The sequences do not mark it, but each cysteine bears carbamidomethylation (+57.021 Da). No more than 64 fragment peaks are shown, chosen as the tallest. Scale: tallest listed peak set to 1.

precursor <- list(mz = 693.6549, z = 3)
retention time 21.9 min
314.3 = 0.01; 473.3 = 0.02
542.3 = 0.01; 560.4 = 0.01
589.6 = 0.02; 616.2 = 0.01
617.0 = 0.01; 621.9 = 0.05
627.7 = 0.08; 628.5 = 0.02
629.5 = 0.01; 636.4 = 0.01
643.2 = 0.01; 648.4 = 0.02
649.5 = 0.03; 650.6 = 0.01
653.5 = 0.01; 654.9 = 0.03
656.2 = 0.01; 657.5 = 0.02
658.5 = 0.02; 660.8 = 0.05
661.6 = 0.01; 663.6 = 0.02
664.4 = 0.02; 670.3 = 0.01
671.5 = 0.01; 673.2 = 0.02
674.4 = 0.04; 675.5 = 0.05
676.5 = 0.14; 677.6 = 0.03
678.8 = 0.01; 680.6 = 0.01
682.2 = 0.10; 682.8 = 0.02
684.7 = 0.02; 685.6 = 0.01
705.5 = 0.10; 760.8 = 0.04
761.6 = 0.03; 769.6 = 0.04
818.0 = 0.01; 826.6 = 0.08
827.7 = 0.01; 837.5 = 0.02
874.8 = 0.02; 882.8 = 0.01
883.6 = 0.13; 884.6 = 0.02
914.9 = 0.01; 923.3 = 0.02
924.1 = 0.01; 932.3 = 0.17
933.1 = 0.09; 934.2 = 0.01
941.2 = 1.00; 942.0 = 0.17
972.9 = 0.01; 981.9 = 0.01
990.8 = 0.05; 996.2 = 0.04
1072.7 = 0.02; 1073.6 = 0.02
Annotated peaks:
mz,ion
674.4,y6
837.5,y7 +Y
648.4,y11²⁺
676.5,y12²⁺ +G
705.5,y13²⁺ +G
769.6,y14²⁺ +Q
826.6,y15²⁺ +N
883.6,y16²⁺ +N
941.2,y17²⁺ +D
990.8,y18²⁺ +V
660.8,y18³⁺
932.3,y17-H2O²⁺ or y17-NH3²⁺
Possible peptides:
- VVDNNQGGGTHYYPNNHGK[Label:13C(6)15N(2)] (prob. 0.99)
Modified residues: a heavy SILAC label on K19
Chemical formula: C82[13C]6H127N27[15N]2O30
Monoisotopic mass: 2077.9446 Da
Intensity explained: 58%
Cleavages seen: 10 of 18
Order not fixed by the main ion series: G9-Y12, P14-K19

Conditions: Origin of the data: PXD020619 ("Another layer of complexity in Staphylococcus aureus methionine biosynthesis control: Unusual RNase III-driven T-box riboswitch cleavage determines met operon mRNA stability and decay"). The sample originates from Staphylococcus aureus subsp. aureus str. Newman. For digestion, trypsin was used. Fragmentation was done with CID. Fragment tolerance: 0.5 m/z.